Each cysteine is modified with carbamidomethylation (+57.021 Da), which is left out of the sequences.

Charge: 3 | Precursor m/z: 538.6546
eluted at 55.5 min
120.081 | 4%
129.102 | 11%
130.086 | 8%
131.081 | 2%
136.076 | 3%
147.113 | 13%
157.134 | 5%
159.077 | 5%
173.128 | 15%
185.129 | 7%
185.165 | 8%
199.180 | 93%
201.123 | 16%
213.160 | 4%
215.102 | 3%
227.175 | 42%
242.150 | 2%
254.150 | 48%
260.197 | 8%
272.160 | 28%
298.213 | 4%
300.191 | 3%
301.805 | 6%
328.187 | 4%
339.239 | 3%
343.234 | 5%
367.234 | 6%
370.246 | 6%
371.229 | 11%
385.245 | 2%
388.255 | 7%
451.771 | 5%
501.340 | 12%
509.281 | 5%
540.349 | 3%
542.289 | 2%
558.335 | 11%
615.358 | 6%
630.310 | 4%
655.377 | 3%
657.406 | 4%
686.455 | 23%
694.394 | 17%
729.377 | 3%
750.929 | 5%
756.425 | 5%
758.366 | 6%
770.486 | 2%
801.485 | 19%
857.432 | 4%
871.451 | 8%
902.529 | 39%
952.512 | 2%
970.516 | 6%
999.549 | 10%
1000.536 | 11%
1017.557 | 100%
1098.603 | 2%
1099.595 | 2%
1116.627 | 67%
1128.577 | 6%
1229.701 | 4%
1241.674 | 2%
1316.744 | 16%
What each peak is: 147.11: y1; 260.20: y2; 388.26: y3; 501.34: y4; 686.46: y6; 801.49: y7; 902.53: y8; 451.77: y8++; 1017.56: y9; 509.28: y9++; 1116.63: y10; 1229.70: y11; 615.36: y11++; 1316.74: y12; 694.39: y13++; 750.93: y14++; 227.18: b2; 298.21: b3; 385.25: b4; 129.10: y1-H2O; 130.09: y1-NH3; 370.25: y3-H2O; 371.23: y3-NH3; 999.55: y9-H2O; 1000.54: y9-NH3; 1099.60: y10-NH3; 367.23: b4-H2O; 199.18: a2; 131.08: AS-CO internal; 157.13: LA-CO internal; 159.08: AS internal; 173.13: SL-CO internal; 185.13: LA internal; 185.17: LV-CO internal; 201.12: SL internal; 213.16: LV internal; 215.10: VD internal; 242.15: IQ internal; 254.15: LAS-H2O internal; 272.16: LAS internal; 300.19: SLV internal; 328.19: LVD internal
Candidate sequences: {"ILASLVDTDGKIQIK": "99%"}
PTMs: none; Chemical formula: C72H128N18O23; Precursor mass error: +1.2 ppm; Bonds covered: 13 of 14; From protein: Peptidase M20 dimerisation domain-containing protein (SMACR_06937, A0A8S8ZS56); Residues: 302-316; Taxon: Sordaria macrospora; Observed mass: 1612.942 Da; Residues whose order the peaks leave open: G10-K11

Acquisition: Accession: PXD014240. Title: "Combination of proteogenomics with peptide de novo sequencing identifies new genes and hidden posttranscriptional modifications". Organism: Sordaria macrospora. Experimental condition: strain: R19027 (wild type); genotype: wild type; genome: PRJNA391581; material: mycelium; time: 7 days; medium: BMM liquid medium; method: trypsin digestion, pH 8. Cleaved with trypsin.